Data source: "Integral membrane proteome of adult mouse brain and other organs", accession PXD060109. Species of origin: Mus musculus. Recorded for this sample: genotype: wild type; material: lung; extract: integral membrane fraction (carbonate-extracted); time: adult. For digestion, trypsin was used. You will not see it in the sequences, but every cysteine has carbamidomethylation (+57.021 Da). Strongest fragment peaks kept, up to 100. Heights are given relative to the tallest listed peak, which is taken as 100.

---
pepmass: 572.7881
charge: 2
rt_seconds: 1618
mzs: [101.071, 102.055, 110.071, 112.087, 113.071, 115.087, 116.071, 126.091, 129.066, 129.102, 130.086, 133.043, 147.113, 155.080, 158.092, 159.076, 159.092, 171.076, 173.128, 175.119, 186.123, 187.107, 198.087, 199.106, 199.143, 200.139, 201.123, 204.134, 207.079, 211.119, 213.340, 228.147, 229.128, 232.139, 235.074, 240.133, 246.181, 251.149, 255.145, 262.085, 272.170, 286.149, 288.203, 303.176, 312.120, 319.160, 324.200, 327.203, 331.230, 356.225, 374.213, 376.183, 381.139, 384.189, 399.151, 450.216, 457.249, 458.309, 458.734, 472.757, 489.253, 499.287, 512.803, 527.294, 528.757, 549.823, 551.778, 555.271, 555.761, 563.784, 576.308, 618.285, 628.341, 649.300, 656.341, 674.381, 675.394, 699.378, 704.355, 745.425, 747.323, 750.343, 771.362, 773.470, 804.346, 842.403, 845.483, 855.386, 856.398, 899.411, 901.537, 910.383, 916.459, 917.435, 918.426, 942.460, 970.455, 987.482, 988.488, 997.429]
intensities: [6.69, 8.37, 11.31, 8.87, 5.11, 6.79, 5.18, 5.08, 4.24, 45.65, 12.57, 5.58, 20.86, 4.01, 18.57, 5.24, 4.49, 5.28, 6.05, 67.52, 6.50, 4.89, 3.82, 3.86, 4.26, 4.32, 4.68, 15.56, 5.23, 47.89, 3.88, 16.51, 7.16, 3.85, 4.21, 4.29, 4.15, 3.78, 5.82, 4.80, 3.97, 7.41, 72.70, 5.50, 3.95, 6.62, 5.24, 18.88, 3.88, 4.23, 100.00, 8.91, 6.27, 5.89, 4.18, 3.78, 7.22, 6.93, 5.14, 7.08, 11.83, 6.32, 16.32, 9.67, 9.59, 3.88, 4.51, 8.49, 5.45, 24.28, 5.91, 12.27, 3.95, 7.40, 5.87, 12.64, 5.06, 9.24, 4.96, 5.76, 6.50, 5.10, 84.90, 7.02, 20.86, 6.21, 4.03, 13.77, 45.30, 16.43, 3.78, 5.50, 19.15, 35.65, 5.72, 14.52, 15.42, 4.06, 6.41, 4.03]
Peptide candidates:
1) ARLGEEDAGAR 99%
Chemical formula: C45H77N17O18; Calculated mass: 1143.5632 Da; Error: -1.4 ppm; Intensity explained: 48%; Residues the ladder does not order: A1-R2
Fragment matches: y1 (175.119), y3 (303.176), y4 (374.213), y6 (618.285), y7 (747.323), y8 (804.346), y9 (917.435), b2 (228.147), b5 (527.294), b6 (656.341), b7 (771.362), b8 (842.403), b9 (899.411), b9++ (450.216), b10 (970.455), y1-NH3 (158.092), y2-NH3 (229.128), y3-NH3 (286.149), y10-NH3++ (528.757), b2-NH3 (211.119), b3-NH3 (324.200), b5-H2O++ (255.145), a6 (628.341), a10 (942.460), parent-H2O++ (563.784), int(AG-CO) (101.071), int(AG) (129.066), imm(E) (102.055), imm(R-NH3) (112.087)